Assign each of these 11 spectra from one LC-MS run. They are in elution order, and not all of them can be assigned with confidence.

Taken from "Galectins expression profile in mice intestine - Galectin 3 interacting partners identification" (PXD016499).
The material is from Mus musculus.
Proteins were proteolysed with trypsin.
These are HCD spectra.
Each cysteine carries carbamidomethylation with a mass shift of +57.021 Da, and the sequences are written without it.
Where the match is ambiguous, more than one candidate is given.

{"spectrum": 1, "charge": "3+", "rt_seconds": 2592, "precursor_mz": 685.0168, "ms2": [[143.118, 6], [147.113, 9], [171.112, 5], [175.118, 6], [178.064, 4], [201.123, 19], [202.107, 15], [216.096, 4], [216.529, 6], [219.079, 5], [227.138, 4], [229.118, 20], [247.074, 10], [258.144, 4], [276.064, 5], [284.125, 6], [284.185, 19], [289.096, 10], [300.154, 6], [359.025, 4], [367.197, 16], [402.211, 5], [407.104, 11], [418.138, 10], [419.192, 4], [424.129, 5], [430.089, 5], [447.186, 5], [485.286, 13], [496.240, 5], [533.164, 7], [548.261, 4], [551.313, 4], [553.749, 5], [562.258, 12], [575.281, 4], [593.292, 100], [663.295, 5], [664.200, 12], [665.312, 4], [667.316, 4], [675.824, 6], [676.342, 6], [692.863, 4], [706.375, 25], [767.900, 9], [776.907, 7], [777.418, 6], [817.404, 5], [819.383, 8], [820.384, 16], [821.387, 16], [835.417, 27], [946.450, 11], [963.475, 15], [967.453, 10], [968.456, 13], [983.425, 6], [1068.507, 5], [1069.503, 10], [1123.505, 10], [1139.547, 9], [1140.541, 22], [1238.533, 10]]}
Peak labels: 147.113 (y1 +K), 551.313 (y4 +IYQ), 692.863 (y11 2+), 776.907 (y13 2+ +PA), 171.112 (b2 +LG), 258.144 (y2-NH3), 767.900 (y13-H2O 2+), 143.118 (a2)
First choice: LGQSDPAPLQH[Oxidation]QVDIYQK
Estimated probability: 0.30
Also possible: LGQSDPAP[Oxidation]LQHQVDIYQK [0.05]
The peaks do not settle the modification site.

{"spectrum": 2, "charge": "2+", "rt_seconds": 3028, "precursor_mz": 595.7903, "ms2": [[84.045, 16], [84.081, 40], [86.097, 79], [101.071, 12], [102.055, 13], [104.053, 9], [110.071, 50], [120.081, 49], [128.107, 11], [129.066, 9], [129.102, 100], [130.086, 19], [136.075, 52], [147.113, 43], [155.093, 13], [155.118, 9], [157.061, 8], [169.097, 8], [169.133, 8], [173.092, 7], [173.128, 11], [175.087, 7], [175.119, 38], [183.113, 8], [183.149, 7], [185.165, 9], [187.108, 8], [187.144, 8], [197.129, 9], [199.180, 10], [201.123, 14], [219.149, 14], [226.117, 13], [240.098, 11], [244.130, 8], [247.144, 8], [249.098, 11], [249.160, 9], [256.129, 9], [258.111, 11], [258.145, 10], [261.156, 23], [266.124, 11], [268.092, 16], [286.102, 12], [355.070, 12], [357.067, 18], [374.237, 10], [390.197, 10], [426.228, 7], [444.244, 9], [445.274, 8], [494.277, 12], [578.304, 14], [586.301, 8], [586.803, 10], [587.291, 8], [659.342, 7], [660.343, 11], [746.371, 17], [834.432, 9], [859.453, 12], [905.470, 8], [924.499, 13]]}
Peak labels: 147.113 (y1 +K), 261.156 (y2 +N), 374.237 (y3 +I), 445.274 (y4 +A), 834.432 (y7 +EM[Oxidation]L), 905.470 (y8 +A), 157.061 (b1 +[Acetyl]-N), 286.102 (b2 +E), 129.102 (y1-H2O), 130.086 (y1-NH3), 244.130 (y2-NH3), 268.092 (b2-H2O), 129.066 (a1), 258.111 (a2), 84.045 (E-H2O immonium), 84.081 (K-NH3 immonium), 86.097 (L/I immonium), 102.055 (E immonium), 104.053 (M immonium)
First choice: [Acetyl]-NEAEM[Oxidation]LAINK
Estimated probability: 0.90
Theoretical neutral mass: 1189.5649 Da | Share of listed intensity explained: 42% | Taxon: Mus musculus

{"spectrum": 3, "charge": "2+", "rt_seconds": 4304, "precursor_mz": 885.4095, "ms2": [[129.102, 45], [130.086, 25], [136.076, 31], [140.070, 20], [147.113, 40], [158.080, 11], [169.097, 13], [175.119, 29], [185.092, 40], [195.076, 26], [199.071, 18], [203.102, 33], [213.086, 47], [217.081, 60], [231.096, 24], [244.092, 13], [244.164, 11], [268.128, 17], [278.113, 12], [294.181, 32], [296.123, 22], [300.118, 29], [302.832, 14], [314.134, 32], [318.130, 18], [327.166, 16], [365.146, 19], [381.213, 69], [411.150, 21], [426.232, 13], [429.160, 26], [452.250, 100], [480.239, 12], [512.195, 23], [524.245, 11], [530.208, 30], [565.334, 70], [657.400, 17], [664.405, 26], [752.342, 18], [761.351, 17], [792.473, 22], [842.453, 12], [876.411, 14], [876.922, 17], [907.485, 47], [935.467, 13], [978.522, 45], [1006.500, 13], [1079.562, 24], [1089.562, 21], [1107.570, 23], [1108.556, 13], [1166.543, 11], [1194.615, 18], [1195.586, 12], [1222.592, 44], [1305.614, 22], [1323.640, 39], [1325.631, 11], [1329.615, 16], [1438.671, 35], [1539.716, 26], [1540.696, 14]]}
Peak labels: 147.113 (y1 +K), 294.181 (y2 +F), 381.213 (y3 +S), 452.250 (y4 +A), 565.334 (y5 +I), 664.405 (y6 +V), 907.485 (y8 +DQ), 978.522 (y9 +A), 1107.570 (y10 +T[Formyl]), 1222.592 (y11 +D), 1323.640 (y12 +T), 1438.671 (y13 +D), 1539.716 (y14 +T), 231.096 (b2 +ET), 129.102 (y1-H2O), 130.086 (y1-NH3), 1089.562 (y10-H2O), 761.351 (y14-H2O 2+), 213.086 (b2-H2O), 314.134 (b3-H2O), 429.160 (b4-H2O), 530.208 (b5-H2O), 203.102 (a2), 876.411 (p-H2O 2+), 199.071 (int TD-H2O), 217.081 (int TD), 244.092 (int DQ), 300.118 (int TTD-H2O), 318.130 (int TTD)
First choice: ETTDTDT[Formyl]ADQVIASFK
Estimated probability: 0.90
Theoretical neutral mass: 1768.8003 Da | Share of listed intensity explained: 63% | Taxon: Mus musculus

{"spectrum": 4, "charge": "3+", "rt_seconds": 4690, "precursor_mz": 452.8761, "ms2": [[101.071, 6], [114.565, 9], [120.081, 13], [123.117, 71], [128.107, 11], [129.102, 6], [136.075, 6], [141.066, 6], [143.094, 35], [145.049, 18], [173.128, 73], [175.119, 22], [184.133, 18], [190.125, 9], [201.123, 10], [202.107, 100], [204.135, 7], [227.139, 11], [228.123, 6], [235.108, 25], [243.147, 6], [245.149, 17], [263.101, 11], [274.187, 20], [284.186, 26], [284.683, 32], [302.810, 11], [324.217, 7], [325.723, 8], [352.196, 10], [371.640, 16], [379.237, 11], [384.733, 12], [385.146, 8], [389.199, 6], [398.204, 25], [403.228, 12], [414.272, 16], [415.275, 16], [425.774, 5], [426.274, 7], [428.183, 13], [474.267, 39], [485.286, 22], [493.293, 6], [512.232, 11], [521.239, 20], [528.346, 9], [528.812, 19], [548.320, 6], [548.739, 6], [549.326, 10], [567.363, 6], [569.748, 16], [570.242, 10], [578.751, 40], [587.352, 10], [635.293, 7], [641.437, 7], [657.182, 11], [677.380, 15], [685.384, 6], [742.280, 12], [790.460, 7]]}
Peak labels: 175.119 (y1 +R), 274.187 (y2 +V), 403.228 (y3 +E), 474.267 (y4 +A), 587.352 (y5 +I), 521.239 (y9 2+), 578.751 (y10 2+ +D), 635.293 (y11 2+ +L), 201.123 (b2 +SL), 657.182 (b6), 512.232 (y9-H2O 2+), 569.748 (y10-H2O 2+), 570.242 (y10-NH3 2+), 173.128 (a2)
First choice: SLDMDGIIAEVR plus a calcium ion in place of two protons (+37.947 Da), site not determined
Estimated probability: 0.90
Taxon: Mus musculus

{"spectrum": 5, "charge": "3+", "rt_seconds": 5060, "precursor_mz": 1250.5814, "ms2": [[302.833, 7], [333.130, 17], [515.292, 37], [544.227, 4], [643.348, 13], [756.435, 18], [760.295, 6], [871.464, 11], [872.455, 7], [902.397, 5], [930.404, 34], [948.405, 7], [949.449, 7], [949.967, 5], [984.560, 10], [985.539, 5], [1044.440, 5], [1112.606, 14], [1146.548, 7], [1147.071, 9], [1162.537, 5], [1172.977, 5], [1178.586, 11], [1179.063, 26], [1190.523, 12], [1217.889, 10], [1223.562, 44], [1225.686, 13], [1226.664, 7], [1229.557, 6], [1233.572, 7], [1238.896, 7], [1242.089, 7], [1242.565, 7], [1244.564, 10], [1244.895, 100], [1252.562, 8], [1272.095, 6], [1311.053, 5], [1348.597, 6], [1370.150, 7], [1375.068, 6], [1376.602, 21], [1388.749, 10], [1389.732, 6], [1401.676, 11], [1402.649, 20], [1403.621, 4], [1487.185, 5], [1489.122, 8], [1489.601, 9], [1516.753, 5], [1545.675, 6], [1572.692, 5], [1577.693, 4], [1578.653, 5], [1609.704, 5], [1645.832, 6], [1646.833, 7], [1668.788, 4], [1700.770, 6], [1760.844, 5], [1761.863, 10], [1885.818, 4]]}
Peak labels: 515.292 (y5), 643.348 (y6 +Q), 756.435 (y7 +I), 871.464 (y8 +D), 984.560 (y9 +L), 1112.606 (y10 +Q), 1225.686 (y11 +L), 1388.749 (y12 +Y), 1645.832 (y14 +EQ), 1178.586 (y20 2+), 1401.676 (y23 2+ +PYW), 948.405 (b9), 333.130 (b3-H2O), 544.227 (b5-H2O), 760.295 (b7-H2O), 930.404 (b9-H2O), 1190.523 (b11-H2O), 1376.602 (b12-H2O), 1572.692 (b14-H2O), 1044.440 (b18-NH3 2+), 1172.977 (b20-NH3 2+), 1311.053 (b22-NH3 2+), 1375.068 (b23-NH3 2+), 1489.122 (b25-NH3 2+), 1545.675 (b26-NH3 2+), 1609.704 (b27-NH3 2+), 1244.564 (p-H2O 3+), 1244.895 (p-NH3 3+), 1646.833 (y14 isotope)
First choice: [Acetyl]-HGNPNSEGLPYWPVM[Oxidation]DHDEQYLQLDIQPSVGR
Estimated probability: 0.25
Also possible: [Acetyl]-HGNPNSEGLPYWPVMDH[Oxidation]DEQYLQLDIQPSVGR [0.10]
The peaks do not settle the modification site.

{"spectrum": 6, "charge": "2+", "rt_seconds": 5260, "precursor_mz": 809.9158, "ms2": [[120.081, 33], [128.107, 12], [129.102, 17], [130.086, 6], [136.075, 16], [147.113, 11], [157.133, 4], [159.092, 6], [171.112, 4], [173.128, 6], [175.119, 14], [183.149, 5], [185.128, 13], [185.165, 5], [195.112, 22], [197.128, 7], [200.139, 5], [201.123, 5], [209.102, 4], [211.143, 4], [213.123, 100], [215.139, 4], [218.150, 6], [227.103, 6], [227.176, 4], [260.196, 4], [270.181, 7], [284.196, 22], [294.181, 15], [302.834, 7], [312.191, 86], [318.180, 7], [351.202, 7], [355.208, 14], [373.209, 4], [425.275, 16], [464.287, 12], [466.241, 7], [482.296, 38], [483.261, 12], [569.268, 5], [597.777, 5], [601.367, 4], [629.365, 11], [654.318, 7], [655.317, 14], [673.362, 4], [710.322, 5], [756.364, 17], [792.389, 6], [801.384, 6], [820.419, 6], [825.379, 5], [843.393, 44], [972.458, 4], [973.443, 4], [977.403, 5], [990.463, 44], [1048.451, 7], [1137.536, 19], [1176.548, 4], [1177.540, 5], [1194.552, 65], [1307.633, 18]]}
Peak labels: 147.113 (y1 +K), 218.150 (y2 +A), 355.208 (y3 +H), 655.317 (y6 +GDQ), 756.364 (y7 +T), 843.393 (y8 +S), 990.463 (y9 +F), 1137.536 (y10 +F), 569.268 (y10 2+), 1194.552 (y11 +G), 597.777 (y11 2+), 1307.633 (y12 +L), 654.318 (y12 2+), 213.123 (b2 +[Acetyl]-LG), 312.191 (b3 +V), 425.275 (b4 +L), 482.296 (b5 +G), 629.365 (b6 +F), 129.102 (y1-H2O), 130.086 (y1-NH3), 200.139 (y2-H2O), 201.123 (y2-NH3), 466.241 (y4-NH3), 825.379 (y8-H2O), 972.458 (y9-H2O), 973.443 (y9-NH3), 1176.548 (y11-H2O), 195.112 (b2-H2O), 294.181 (b3-H2O), 464.287 (b5-H2O), 128.107 (a1), 185.128 (a2), 284.196 (a3), 601.367 (a6), 171.112 (int LG), 209.102 (int HA), 270.181 (int GVL), 318.180 (int LGF), 120.081 (F immonium)
First choice: [Acetyl]-LGVLGFFSTGDQHAK
Estimated probability: 0.90
Theoretical neutral mass: 1617.8151 Da | Share of listed intensity explained: 83% | Taxon: Mus musculus

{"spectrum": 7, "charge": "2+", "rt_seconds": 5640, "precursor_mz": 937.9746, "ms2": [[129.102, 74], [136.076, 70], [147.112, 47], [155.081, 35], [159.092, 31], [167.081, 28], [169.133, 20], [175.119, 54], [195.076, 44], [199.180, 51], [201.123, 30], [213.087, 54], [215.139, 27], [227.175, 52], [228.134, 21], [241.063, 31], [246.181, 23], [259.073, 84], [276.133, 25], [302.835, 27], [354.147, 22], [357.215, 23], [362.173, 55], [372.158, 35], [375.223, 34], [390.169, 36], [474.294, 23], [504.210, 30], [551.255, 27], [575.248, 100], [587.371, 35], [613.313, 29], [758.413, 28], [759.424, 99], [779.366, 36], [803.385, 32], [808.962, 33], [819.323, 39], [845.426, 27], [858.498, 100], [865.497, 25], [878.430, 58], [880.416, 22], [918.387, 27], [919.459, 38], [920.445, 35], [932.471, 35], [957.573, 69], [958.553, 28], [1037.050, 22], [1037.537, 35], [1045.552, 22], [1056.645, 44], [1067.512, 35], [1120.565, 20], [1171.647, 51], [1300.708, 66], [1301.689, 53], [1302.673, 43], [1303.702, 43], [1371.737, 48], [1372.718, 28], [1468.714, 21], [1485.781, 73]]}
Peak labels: 147.112 (y1 +K), 246.181 (y2 +V), 375.223 (y3 +E), 474.294 (y4 +V), 587.371 (y5 +L), 759.424 (y7 +GD), 858.498 (y8 +V), 957.573 (y9 +V), 1056.645 (y10 +V), 1171.647 (y11 +D), 1300.708 (y12 +E), 1371.737 (y13 +A), 1485.781 (y14 +N), 390.169 (b3 +[Acetyl]-M[Oxidation]SI), 504.210 (b4 +N), 575.248 (b5 +A), 819.323 (b7 +ED), 918.387 (b8 +V), 129.102 (y1-H2O), 357.215 (y3-H2O), 213.087 (b2-CH4SO), 259.073 (b2-H2O), 372.158 (b3-H2O), 362.173 (a3), 201.123 (int SI), 228.134 (int IN)
First choice: [Acetyl]-M[Oxidation]SINAEDVVVGDLVEVK
Estimated probability: 0.85
Theoretical neutral mass: 1873.9343 Da | Share of listed intensity explained: 50% | Taxon: Mus musculus

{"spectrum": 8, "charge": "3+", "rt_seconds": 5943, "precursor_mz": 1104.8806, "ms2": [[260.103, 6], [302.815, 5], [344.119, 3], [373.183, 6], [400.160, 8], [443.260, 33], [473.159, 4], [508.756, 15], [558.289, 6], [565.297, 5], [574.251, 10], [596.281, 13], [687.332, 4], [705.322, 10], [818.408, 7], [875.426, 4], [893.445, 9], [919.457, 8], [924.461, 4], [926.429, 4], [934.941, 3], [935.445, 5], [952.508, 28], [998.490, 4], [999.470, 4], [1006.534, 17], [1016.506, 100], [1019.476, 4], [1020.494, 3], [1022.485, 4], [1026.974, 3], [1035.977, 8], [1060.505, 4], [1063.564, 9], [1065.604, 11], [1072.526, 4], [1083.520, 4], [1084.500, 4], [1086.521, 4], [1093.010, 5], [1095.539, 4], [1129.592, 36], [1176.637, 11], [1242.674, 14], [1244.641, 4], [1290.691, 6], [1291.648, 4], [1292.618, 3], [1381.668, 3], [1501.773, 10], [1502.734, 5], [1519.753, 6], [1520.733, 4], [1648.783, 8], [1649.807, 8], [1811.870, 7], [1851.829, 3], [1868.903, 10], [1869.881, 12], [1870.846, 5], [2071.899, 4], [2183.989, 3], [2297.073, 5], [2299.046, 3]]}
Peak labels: 443.260 (y4), 558.289 (y5 +D), 935.445 (y8 +TIM[Dioxidation]), 1501.773 (y13), 400.160 (b3 +DFH), 596.281 (b5 +PV), 893.445 (b8 +PSI), 1006.534 (b9 +I), 1063.564 (b10 +G), 1176.637 (b11 +I), 1290.691 (b12 +N), 1519.753 (b14 +ND), 1648.783 (b15 +E), 1811.870 (b16 +Y), 1868.903 (b17 +G), 934.941 (b17 2+), 875.426 (b8-H2O), 1502.734 (b14-NH3), 1851.829 (b17-NH3), 926.429 (b17-NH3 2+), 1019.476 (b18-NH3 2+), 344.119 (int NND), 473.159 (int NNDE)
First choice: DFHPVPSIIGINNDEYGWILPTIM[Dioxidation]DPAQK
Estimated probability: 0.85
Theoretical neutral mass: 3311.6173 Da | Share of listed intensity explained: 33% | Taxon: Mus musculus

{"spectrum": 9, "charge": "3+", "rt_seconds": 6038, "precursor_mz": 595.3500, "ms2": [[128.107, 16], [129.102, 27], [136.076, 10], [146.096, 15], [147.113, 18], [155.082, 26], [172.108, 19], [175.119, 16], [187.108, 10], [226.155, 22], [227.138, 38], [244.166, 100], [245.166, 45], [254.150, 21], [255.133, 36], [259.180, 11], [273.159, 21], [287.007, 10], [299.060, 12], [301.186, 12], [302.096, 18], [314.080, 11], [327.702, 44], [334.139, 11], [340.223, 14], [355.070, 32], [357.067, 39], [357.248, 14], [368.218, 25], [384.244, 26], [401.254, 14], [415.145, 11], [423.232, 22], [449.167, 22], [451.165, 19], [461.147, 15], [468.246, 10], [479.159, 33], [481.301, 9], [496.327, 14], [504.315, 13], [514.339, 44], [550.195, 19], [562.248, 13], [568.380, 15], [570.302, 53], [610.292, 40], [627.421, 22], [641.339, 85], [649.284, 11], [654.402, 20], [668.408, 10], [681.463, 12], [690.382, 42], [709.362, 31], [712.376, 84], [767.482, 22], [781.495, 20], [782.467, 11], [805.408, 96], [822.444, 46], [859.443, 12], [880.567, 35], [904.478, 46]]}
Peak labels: 147.113 (y1 +K), 244.166 (y2 +P), 357.248 (y3 +L), 504.315 (y4 +F), 690.382 (y6 +GE), 805.408 (y7 +D), 904.478 (y8 +V), 273.159 (b2 +[Delta:H(2)C(2)]-VF), 401.254 (b3 +K), 514.339 (b4 +I), 627.421 (b5 +I), 781.495 (b7 +PG), 880.567 (b8 +V), 129.102 (y1-H2O), 226.155 (y2-H2O), 227.138 (y2-NH3), 340.223 (y3-NH3), 570.302 (y11-H2O 2+), 496.327 (b4-H2O), 245.166 (a2), 254.150 (int PGV), 302.096 (int DGE), 334.139 (int GEF), 449.167 (int DGEF), 468.246 (int PGVVD)
First choice: [Delta:H(2)C(2)]-VFKIIPGVVDGEFLPK
Estimated probability: 0.80

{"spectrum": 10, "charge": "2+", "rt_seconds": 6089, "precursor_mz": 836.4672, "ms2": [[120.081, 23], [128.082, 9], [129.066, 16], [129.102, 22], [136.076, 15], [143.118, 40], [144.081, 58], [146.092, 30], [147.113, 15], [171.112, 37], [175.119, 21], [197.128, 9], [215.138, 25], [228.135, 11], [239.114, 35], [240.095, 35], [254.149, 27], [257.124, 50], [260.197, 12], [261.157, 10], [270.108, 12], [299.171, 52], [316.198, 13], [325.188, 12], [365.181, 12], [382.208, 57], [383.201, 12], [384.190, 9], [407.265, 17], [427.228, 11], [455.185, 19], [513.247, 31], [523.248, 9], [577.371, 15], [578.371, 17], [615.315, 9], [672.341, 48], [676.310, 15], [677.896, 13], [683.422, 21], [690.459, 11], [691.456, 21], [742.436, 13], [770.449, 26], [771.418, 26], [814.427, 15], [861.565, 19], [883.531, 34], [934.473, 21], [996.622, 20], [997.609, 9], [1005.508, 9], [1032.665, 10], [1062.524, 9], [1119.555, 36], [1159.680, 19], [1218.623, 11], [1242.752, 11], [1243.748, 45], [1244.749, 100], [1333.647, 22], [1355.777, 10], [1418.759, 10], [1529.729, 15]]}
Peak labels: 175.119 (y1 +R), 683.422 (y6), 770.449 (y7 +S), 883.531 (y8 +L), 996.622 (y9 +I), 1159.680 (y10 +Y), 254.149 (b2 +[Delta:H(2)C(2)]-IN), 325.188 (b3 +A), 382.208 (b4 +G), 513.247 (b5 +M), 676.310 (b6 +Y), 365.181 (b4-NH3), 136.076 (Y immonium)
First choice: [Delta:H(2)C(2)]-INAGMYILSPAVLQR
Estimated probability: 0.90
Theoretical neutral mass: 1670.9178 Da | Share of listed intensity explained: 22% | Taxon: Mus musculus

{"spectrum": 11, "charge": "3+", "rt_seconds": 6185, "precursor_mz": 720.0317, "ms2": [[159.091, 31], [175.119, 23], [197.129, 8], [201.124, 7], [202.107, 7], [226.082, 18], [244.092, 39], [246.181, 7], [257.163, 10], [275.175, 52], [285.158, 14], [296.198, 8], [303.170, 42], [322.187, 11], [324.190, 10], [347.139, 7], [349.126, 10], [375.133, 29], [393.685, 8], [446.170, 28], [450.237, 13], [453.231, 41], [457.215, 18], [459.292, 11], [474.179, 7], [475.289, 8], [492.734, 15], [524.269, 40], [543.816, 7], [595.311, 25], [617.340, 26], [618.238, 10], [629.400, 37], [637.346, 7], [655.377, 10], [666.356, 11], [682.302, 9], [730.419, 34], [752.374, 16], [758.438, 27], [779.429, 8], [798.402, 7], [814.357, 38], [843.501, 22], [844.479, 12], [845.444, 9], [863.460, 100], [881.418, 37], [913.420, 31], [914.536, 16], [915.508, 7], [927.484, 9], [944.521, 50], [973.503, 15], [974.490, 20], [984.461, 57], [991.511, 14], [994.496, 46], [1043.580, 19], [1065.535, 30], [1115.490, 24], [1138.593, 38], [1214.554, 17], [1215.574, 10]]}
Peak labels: 246.181 (y2 +VK), 459.292 (y4 +NV), 629.400 (y6 +GL), 758.438 (y7 +E), 944.521 (y8 +W), 1043.580 (y9 +V), 474.179 (b3 +[Delta:H(2)C(2)]-YM[Oxidation]H), 618.238 (b5 +SG), 814.357 (b7 +PV), 913.420 (b8 +V), 457.215 (b8 2+), 984.461 (b9 +A), 492.734 (b9 2+), 1115.490 (b10 +M), 1214.554 (b11 +V), 927.484 (y8-NH3), 285.158 (int GLN), 296.198 (int PVV), 159.091 (W immonium)
First choice: [Delta:H(2)C(2)]-YM[Oxidation]HSGPVVAMVWEGLNVVK
Estimated probability: 0.35
Also possible: [Delta:H(2)C(2)]-YMH[Oxidation]SGPVVAMVWEGLNVVK [0.20]
The peaks do not settle the modification site.